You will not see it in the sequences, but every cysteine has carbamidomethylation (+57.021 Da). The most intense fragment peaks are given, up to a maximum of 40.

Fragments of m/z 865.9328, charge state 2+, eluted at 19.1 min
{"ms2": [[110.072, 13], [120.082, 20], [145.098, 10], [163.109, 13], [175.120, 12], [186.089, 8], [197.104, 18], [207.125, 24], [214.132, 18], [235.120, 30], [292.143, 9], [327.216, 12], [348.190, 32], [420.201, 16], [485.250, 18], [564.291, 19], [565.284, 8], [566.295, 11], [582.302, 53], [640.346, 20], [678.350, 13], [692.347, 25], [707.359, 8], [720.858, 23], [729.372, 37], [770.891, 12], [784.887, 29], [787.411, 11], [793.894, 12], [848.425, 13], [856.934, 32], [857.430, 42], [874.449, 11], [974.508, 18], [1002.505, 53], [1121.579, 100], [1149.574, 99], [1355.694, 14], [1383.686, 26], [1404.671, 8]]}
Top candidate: no confident match
Observed mass: 1729.851 Da

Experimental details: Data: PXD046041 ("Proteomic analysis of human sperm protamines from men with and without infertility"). The sample was obtained from Homo sapiens. Sample conditions: material: sperm; extract: acid-extracted protamines, gel bands of protamine 1 and 2. Cleaved with trypsin. The mass spectrometer used for acquisition was Orbitrap Fusion Lumos.